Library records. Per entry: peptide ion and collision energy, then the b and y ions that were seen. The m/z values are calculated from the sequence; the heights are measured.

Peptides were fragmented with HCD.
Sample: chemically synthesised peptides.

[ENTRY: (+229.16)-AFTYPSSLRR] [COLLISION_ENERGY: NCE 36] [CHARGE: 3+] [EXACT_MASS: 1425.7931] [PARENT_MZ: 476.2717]
MZ,Relative (%),Annotation
175.12,62,y1
301.21,25,b1
358.21,41,y6(2+)
439.75,8,y7(2+)
444.30,4,y3
448.28,50,b2
490.27,6,y8(2+)
549.32,100,b3
563.80,6,y9(2+)
618.37,12,y5
626.85,9,b9(2+)
712.39,27,b4
715.42,31,y6
878.48,3,y7
END

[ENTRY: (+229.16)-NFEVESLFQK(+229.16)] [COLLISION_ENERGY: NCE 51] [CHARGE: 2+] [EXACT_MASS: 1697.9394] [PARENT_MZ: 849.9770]
MZ,Relative (%),Annotation
344.21,100,b1
376.28,18,y1
491.28,38,b2
504.33,8,y2
620.32,79,b3
651.40,4,y3
719.39,18,b4
848.44,18,b5
935.47,6,b6
END

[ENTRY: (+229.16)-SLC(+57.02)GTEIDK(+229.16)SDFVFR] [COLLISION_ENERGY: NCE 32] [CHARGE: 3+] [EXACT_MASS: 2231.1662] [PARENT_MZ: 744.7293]
MZ,Relative (%),Annotation
175.12,50,y1
317.20,20,b1
430.29,10,b2
564.32,80,y7(2+)
568.32,70,y4
678.38,20,y9(2+)
821.94,10,y12(2+)
832.93,100,b11(2+)
877.43,20,b6
901.95,10,y13(2+)
906.47,30,b12(2+)
956.00,30,b13(2+)
958.49,10,y14(2+)
1029.53,40,b14(2+)
1105.54,30,b8
END

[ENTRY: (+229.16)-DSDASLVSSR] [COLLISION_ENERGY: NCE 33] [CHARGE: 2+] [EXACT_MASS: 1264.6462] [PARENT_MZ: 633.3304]
MZ,Relative (%),Annotation
175.12,56,y1
262.15,9,y2
345.20,45,b1
349.18,13,y3
432.23,8,b2
448.25,7,y4
547.26,100,b3
561.34,4,y5
648.37,6,y6
705.33,22,b5
719.40,62,y7
818.41,28,b6
917.48,19,b7
921.46,18,y9
1004.51,7,b8
1091.54,6,b9
END

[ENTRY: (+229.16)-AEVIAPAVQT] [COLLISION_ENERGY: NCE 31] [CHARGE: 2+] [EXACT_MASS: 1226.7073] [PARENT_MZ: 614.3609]
MZ,Relative (%),Annotation
120.07,2,y1
248.12,9,y2
301.21,1,b1
347.19,1,y3
430.25,7,b2
515.28,4,y5
529.32,21,b3
642.40,47,b4
713.44,100,b5
810.49,5,b6
881.53,58,b7
980.60,23,b8
END

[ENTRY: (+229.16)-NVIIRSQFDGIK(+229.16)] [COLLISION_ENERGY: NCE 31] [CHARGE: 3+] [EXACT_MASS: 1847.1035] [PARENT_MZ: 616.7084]
MZ,Relative (%),Annotation
344.21,8,b1
376.28,24,y1
413.28,11,b5(2+)
443.28,10,b2
456.80,4,b6(2+)
489.36,6,y2
520.82,4,b7(2+)
546.38,67,y3
556.37,15,b3
590.34,3,y8(2+)
594.36,6,b8(2+)
651.87,100,b9(2+)
661.41,12,y4
669.45,8,b4
680.38,4,b10(2+)
703.42,12,y10(2+)
736.92,4,b11(2+)
752.96,7,y11(2+)
808.48,14,y5
936.54,3,y6
1023.57,9,y7
END

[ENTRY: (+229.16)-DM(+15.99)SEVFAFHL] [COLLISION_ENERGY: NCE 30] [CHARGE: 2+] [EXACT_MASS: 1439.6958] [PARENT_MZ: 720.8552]
MZ,Relative (%),Annotation
269.16,100,y2
345.20,5,b1
416.23,18,y3
487.27,8,y4
492.23,2,b2
579.26,1,b3
634.33,6,y5
655.31,45,b9(2+)
708.31,11,b4
733.40,2,y6
807.38,21,b5
862.45,1,y7
954.44,16,b6
1025.48,45,b7
1172.55,60,b8
END

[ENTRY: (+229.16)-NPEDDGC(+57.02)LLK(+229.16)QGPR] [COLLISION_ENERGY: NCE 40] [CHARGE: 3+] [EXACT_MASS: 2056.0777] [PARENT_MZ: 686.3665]
MZ,Relative (%),Annotation
175.12,22,y1
272.17,10,y2
329.19,14,y3
344.21,100,b1
407.76,5,y5(2+)
441.27,3,b2
464.30,3,y6(2+)
520.84,4,y7(2+)
570.31,15,b3
629.37,62,y9(2+)
685.34,26,b4
686.88,35,y10(2+)
744.40,8,y11(2+)
800.36,27,b5
800.92,9,b10(2+)
808.92,5,y12(2+)
814.51,11,y5
857.44,48,y13(2+)
864.95,4,b11(2+)
927.59,8,y6
941.99,12,b13(2+)
1017.41,18,b7
1040.68,4,y7
1130.50,6,b8
1243.58,5,b9
1257.73,10,y9
1372.76,5,y10
1487.78,4,y11
END

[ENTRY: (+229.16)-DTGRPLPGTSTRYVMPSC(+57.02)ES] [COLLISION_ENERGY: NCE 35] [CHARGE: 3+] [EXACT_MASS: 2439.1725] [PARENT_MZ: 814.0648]
MZ,Relative (%),Annotation
106.05,18,y1
235.09,8,y2
330.19,100,b4(2+)
345.20,97,b1
378.71,7,b5(2+)
395.12,26,y3
435.26,20,b6(2+)
446.24,29,b2
503.27,29,b3
512.29,7,b8(2+)
562.82,16,b9(2+)
579.21,62,y5
606.33,14,b10(2+)
656.86,9,b11(2+)
659.37,10,b4
710.25,10,y6
734.91,13,b12(2+)
816.44,15,b13(2+)
865.97,17,b14(2+)
931.49,33,b15(2+)
1023.54,15,b17(2+)
1048.50,39,y19(2+)
1103.55,9,b18(2+)
1571.68,25,y14
1781.82,10,y16
END

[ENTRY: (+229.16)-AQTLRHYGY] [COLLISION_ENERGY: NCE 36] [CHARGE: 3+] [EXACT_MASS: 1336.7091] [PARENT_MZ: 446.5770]
MZ,Relative (%),Annotation
182.08,28,y1
239.10,13,y2
301.21,14,b1
400.25,100,b5(2+)
429.27,18,b2
468.78,55,b6(2+)
530.31,23,b3
539.22,2,y4
550.31,9,b7(2+)
578.82,12,b8(2+)
643.40,18,b4
695.33,7,y5
799.50,21,b5
808.41,3,y6
909.46,3,y7
END

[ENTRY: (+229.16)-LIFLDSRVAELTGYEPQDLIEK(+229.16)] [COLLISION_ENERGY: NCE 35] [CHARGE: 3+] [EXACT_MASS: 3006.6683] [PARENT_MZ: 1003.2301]
MZ,Relative (%),Annotation
343.25,62,b1
376.28,61,y1
456.34,43,b2
505.32,62,y2
536.32,20,y7(2+)
537.83,9,b7(2+)
587.36,2,b8(2+)
603.41,22,b3
618.40,39,y3
622.88,3,b9(2+)
687.40,23,b10(2+)
716.49,15,b4
731.49,66,y4
743.95,7,b11(2+)
794.47,10,b12(2+)
822.98,17,b13(2+)
831.52,100,b5
846.51,32,y5
904.51,24,b14(2+)
918.55,3,b6
967.52,1,y15(2+)
969.03,68,b15(2+)
974.57,9,y6
1017.56,5,b16(2+)
1045.57,2,y16(2+)
1071.62,98,y7
1074.65,3,b7
1081.59,7,b17(2+)
1089.09,98,y17(2+)
1139.10,47,b18(2+)
1146.60,7,y18(2+)
1195.64,10,b19(2+)
1200.67,12,y8
1203.14,5,y19(2+)
1244.76,2,b9
1252.19,6,b20(2+)
1276.68,15,y20(2+)
1316.71,6,b21(2+)
1333.22,17,y21(2+)
1363.73,5,y9
1373.80,7,b10
1420.75,9,y10
1486.88,5,b11
1521.80,6,y11
1587.93,2,b12
1634.88,3,y12
1644.95,3,b13
1763.93,2,y13
1808.02,3,b14
1937.06,9,b15
END